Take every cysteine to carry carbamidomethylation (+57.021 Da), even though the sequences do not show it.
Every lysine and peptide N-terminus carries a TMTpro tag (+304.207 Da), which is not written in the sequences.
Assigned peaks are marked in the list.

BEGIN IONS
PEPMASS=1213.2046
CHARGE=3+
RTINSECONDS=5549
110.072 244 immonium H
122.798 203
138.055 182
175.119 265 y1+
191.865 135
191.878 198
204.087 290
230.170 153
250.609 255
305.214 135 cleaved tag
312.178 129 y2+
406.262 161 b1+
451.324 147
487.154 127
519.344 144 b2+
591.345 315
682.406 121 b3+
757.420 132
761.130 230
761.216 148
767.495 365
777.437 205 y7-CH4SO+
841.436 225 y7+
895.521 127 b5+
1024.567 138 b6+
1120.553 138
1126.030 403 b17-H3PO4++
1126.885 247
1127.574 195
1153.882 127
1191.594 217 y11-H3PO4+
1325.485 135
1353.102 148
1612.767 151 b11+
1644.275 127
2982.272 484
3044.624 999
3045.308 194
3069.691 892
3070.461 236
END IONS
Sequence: TLYNVEEEDNTPSTHFS[+79.9663]PPSS[+79.9663]PSM[+15.9949]VVHR
P(correct): 0.65
Other candidates: TLYNVEEEDNTPSTHFS[+79.9663]PPS[+79.9663]SPSM[+15.9949]VVHR 0.15; TLYNVEEEDNTPS[+79.9663]THFSPPSS[+79.9663]PSM[+15.9949]VVHR 0.05; other 0.15
Too few site-determining ions to place the modification firmly.
Species: Mus musculus

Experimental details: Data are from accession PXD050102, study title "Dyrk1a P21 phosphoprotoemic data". Organism(s): Mus musculus. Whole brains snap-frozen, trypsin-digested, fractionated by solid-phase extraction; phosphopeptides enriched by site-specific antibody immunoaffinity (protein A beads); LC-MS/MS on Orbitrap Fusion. Sample conditions: material: whole brain; time: postnatal day 21; extract: phosphopeptide immunoaffinity enrichment. Cleavage enzyme: trypsin. Fragment spectra were generated by HCD and measured on Orbitrap Fusion.